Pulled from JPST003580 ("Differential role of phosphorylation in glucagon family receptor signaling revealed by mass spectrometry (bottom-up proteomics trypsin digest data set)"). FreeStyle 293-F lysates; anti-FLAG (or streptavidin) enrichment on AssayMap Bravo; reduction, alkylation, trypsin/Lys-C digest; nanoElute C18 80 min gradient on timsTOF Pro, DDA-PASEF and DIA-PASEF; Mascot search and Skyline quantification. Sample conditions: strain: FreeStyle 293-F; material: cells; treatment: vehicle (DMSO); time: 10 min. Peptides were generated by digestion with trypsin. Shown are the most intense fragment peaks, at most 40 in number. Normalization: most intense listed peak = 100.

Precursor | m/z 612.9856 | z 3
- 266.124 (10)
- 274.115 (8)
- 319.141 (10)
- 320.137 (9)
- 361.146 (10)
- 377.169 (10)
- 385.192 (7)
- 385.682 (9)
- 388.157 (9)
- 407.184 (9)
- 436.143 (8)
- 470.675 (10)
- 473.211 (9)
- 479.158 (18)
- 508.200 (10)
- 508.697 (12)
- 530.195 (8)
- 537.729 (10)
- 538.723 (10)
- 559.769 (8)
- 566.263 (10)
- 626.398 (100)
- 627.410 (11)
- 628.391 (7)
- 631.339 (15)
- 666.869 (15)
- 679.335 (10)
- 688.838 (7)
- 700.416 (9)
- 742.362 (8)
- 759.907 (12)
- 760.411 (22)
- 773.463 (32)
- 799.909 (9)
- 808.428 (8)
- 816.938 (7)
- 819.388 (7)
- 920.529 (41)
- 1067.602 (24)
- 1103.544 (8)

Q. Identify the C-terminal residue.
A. R (arginine).

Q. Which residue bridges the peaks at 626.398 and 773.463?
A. Difference 147.065, in line with phenylalanine (F) (residue mass 147.068).

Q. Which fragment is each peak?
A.
ion	m/z
y5	626.398
y6 +F	773.463
y7 +F	920.529
y8 +F	1067.602
y10²⁺ +GH	631.339
y11²⁺ +A	666.869
y13²⁺ +SV	759.907
y14²⁺ +N	816.938
b2 +[Carbamidomethyl]-FN	319.141
b7²⁺	385.682
y14-NH3²⁺	808.428
b3-H2O	388.157
b7-NH3²⁺	377.169
internal AGH	266.124

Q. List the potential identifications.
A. [Carbamidomethyl]-FNSVAGHFFFPLLQR
P(correct): 85%

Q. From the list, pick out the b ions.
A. b2 and b7.

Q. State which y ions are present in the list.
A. y5, y6, y7, y8, y10, y11, y13 and y14.

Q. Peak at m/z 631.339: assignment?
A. The peak at m/z 631.339 is y10²⁺: the last 10 residues (GHFFFPLLQR), charge 2+.

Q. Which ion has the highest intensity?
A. m/z 626.398 is labelled y5, which refers to the last 5 residues (PLLQR), charge 1+.